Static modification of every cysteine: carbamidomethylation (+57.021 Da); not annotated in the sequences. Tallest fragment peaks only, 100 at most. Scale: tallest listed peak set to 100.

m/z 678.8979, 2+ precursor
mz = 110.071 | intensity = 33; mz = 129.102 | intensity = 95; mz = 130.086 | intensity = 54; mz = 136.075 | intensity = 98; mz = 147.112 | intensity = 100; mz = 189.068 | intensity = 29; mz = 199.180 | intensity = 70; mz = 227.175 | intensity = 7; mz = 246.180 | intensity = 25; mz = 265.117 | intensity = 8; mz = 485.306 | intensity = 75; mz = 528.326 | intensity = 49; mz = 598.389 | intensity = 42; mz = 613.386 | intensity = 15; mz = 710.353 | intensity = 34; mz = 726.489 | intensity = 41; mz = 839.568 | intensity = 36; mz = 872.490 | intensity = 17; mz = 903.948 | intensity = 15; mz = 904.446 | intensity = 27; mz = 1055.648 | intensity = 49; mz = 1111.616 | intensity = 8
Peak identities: 147.112 y1, 246.180 y2, 485.306 y5, 598.389 y6, 726.489 y7, 839.568 y8, 1055.648 y10, 528.326 y10²⁺, 613.386 y12²⁺, 189.068 b2, 872.490 b8, 1111.616 b11, 129.102 y1-H2O, 130.086 y1-NH3
Top hit: MGISELKLPAAVK
Estimated confidence: confident, 99%
Modifications: none; Calculated monoisotopic mass: 1355.7847 Da; Precursor mass error: -2.5 ppm; Cleavages seen: 9 of 12; From protein: 6-phosphogluconolactonase (pgl, Q9EV79); Protein's organism: Pseudomonas putida; Precursor neutral mass: 1355.781 Da

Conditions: Organism of origin: Pseudomonas putida KT2440. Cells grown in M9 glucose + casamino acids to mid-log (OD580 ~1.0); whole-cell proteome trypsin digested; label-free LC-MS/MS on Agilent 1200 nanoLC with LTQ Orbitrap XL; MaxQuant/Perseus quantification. Sample conditions: strain: PaW85 (KT2440 isogenic); material: whole cells; genotype: rluA deletion; medium: M9 glucose + casamino acids; time: mid-log phase. Protease: trypsin. The mass spectrometer was LTQ Orbitrap XL.